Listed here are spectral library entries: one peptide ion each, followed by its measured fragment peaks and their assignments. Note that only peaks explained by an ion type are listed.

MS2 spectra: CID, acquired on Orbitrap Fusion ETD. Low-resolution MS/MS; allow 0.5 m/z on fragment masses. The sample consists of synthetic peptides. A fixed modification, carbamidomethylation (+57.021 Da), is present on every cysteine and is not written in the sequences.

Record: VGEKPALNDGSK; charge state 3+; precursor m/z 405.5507
[
157.1 [2.9] b(2)
291.3 [6.2] y(3)
348.3 [3.8] b(7)++
462.9 [3.2] b(9)++
465.4 [4.3] y(9)++
520.3 [11.5] y(5)
530.0 [20.0] y(10)++
558.5 [100.0] y(11)++
582.2 [2.9] b(6)
633.3 [1.3] y(6)
801.3 [4.6] y(8)
802.3 [1.6] y(8) M+1
]
How sure: high

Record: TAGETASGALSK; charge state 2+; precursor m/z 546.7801
[
173.0 [14.4] b(2)
230.1 [5.1] b(3)
234.1 [6.7] y(2)
331.1 [4.0] a(4)
341.1 [4.5] b(4)-H2O
347.2 [6.9] y(3)
359.1 [21.1] b(4)
360.0 [1.6] b(4) M+1
418.2 [2.8] y(4)
442.3 [8.9] b(5)-H2O
451.7 [17.2] y(10)-H2O++
475.2 [16.5] y(5)
476.2 [2.4] y(5) M+1
496.3 [4.7] y(11)++
513.2 [10.7] b(6)-H2O
514.3 [3.0] b(6)-H2O M+1
531.2 [9.1] b(6)
532.2 [1.3] b(6) M+1
537.8 [71.8] p-H2O++
562.2 [31.4] y(6)
563.2 [4.4] y(6) M+1
600.2 [3.3] b(7)-H2O
618.2 [4.1] b(7)
633.3 [33.7] y(7)
634.3 [5.8] y(7) M+1
728.3 [3.0] b(9)-H2O
734.4 [67.2] y(8)
735.4 [13.7] y(8) M+1
746.2 [3.8] b(9)
841.4 [4.7] b(10)-H2O
842.3 [1.3] b(10)-H2O M+1
859.3 [6.6] b(10)
860.4 [2.1] b(10) M+1
863.4 [7.6] y(9)
864.3 [2.0] y(9) M+1
902.4 [7.3] y(10)-H2O
920.4 [100.0] y(10)
921.3 [26.6] y(10) M+1
946.3 [2.9] b(11)
947.3 [1.1] b(11) M+1
]
How sure: high

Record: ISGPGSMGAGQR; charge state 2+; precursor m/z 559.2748
[
240.1 [2.4] b(3)-H2O
327.1 [2.5] a(4)
360.1 [10.6] y(3)
412.1 [3.3] b(5)
430.7 [43.3] y(9)++
450.2 [8.9] y(10)-H2O++
459.3 [100.0] y(10)++
481.1 [4.7] b(6)-H2O
488.2 [25.5] y(5)
489.1 [3.3] y(5) M+1
502.8 [31.5] y(11)++
550.3 [93.3] p-H2O++
612.2 [5.9] b(7)-H2O
619.2 [14.0] y(6)
620.1 [2.6] y(6) M+1
630.2 [5.9] b(7)
706.2 [7.7] y(7)
740.3 [2.6] b(9)-H2O
758.3 [3.7] b(9)
763.3 [5.0] y(8)
860.3 [8.4] y(9)
917.3 [12.2] y(10)
918.2 [2.4] y(10) M+1
943.3 [2.1] b(11)
1004.4 [4.2] y(11)
]
How sure: high